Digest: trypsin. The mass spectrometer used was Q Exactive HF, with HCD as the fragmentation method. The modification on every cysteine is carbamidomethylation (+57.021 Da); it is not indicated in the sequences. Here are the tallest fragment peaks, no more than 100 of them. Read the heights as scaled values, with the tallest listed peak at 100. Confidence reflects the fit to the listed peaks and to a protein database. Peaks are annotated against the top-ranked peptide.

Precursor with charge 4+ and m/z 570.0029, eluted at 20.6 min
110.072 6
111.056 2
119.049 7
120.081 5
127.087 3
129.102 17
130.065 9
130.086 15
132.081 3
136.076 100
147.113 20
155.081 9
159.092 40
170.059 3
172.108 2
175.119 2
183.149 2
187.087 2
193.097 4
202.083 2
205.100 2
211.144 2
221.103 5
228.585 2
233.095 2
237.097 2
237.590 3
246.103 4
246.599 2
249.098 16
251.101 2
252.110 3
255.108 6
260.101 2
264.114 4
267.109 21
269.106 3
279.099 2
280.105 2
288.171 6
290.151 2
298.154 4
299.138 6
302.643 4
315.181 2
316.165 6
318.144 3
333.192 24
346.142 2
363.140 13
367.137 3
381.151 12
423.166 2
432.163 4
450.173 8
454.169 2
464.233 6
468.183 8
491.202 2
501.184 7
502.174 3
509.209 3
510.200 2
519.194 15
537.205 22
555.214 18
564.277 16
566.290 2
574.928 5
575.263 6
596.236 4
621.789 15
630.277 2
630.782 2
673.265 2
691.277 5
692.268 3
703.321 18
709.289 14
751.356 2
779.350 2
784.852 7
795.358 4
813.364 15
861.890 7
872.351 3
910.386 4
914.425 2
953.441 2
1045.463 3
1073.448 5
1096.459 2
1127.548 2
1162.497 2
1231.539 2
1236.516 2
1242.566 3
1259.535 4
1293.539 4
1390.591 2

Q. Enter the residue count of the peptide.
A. 18 residues in total.

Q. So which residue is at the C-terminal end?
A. Lysine, written K.

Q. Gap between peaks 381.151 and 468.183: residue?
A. The spacing comes out at 87.032. That corresponds to serine (S), residue mass 87.032.

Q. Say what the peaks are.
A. 147.113 y1+ +K; 333.192 y2+ +W; 464.233 y3+ +M; 751.356 y5+ +WT; 914.425 y6+ +Y; 1127.548 y8+ +GR; 564.277 y8++; 1242.566 y9+ +D; 621.789 y9++; 703.321 y10++ +Y; 784.852 y11++ +Y; 813.364 y12++ +G; 861.890 y13++ +P; 574.928 y13+++; 267.109 b2+ +EH; 381.151 b3+ +N; 468.183 b4+ +S; 555.214 b5+ +S; 709.289 b7+ +PG; 872.351 b8+ +Y; 129.102 y1-H2O+; 130.086 y1-NH3+; 315.181 y2-H2O+; 316.165 y2-NH3+; 249.098 b2-H2O+; 363.140 b3-H2O+; 450.173 b4-H2O+; 537.205 b5-H2O+; 269.106 b5-H2O++; 691.277 b7-H2O+; 692.268 b7-NH3+; 346.142 b7-H2O++; 509.209 b9-H2O++; 127.087 int. PG-CO; 155.081 int. PG; 202.083 int. NS; 205.100 int. TM-CO; 233.095 int. TM; 251.101 int. YD-CO; 252.110 int. HN; 279.099 int. YD; 318.144 int. PGY; 596.236 int. PGYYD; 110.072 imm(H); 136.076 imm(Y); 159.092 imm(W); 575.263 y13+++ isotope

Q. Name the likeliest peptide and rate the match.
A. EHNSSPGYYDGRYWTMWK (0.99)

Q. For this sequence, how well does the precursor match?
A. Since the calculated m/z is 570.0009, the error works out to +3.5 ppm.

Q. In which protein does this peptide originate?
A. Ribulose bisphosphate carboxylase small subunit, chloroplastic (LOC100840557, I1IIT7), residues 100 to 117 (not unique: other genes encoding it, 1).